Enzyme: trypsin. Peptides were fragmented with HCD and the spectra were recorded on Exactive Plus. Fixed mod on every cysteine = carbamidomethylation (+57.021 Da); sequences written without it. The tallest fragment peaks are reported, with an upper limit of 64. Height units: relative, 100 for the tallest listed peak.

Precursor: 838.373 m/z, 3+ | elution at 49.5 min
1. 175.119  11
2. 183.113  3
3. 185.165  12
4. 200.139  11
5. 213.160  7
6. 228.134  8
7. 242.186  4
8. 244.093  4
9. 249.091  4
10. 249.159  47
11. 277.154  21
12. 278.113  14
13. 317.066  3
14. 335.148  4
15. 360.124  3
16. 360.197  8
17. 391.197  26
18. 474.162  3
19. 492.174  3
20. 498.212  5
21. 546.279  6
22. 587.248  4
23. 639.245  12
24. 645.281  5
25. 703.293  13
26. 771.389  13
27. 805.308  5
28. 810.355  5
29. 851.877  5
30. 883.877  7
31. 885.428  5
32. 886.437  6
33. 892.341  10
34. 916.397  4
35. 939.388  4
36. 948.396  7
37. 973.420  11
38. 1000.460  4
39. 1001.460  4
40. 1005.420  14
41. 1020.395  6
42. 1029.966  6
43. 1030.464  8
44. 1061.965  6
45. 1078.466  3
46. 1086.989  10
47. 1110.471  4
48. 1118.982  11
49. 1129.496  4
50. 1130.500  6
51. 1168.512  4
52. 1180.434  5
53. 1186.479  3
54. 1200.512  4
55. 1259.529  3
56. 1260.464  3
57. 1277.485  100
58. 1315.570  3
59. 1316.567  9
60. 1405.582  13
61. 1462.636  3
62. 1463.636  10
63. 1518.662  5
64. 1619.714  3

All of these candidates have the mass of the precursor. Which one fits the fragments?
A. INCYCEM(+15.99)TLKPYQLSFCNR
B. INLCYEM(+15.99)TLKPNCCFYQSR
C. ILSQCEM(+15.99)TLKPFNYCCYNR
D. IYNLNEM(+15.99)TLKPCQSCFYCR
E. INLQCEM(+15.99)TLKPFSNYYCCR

Answer: D (IYNLNEM(+15.99)TLKPCQSCFYCR).

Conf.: near certain, 99%
Interpreted peaks: 1277.485 (y9); 249.159 (a2); 391.197 (b3); 277.154 (b2); 278.113 (YN internal); 1005.420 (y15++); 703.293 (y10++); 1405.582 (y10); 639.245 (y9++); 1118.982 (y17++); 973.420 (y15-CH4SO++); 200.139 (NL-CO internal); 175.119 (y1); 892.341 (y6); 1086.989 (y17-CH4SO++); 1030.464 (y16-CH4SO++ iso1); 228.134 (NL internal); 948.396 (y14++); 883.877 (y13++); 1061.965 (y16++); 1020.395 (y7); 1029.966 (y16-CH4SO++); 851.877 (y13-CH4SO++); 1180.434 (y8); 805.308 (y5); 645.281 (y4); 810.355 (y12++); 1518.662 (y11); 498.212 (y3); 916.397 (y14-CH4SO++); 244.093 (NE internal); 1200.512 (y18++); 1110.471 (y17-NH3++); 1168.512 (y18-CH4SO++); 335.148 (y2); 249.091 (M(+15.99)T internal); 242.186 (LK internal); 939.388 (y14-H2O++); 492.174 (NEM(+15.99)T internal); 1260.464 (y9-NH3); 1619.714 (y12)
Likely also present: VIFGEEDNPQWGQR [z=2] - 213.160 (b2); 360.197 (y3); 546.279 (y4); 771.389 (y6); 885.428 (y7); 1000.460 (y8); 1001.460 (b9); 1129.496 (y9); 1315.570 (y11); 1462.636 (y12)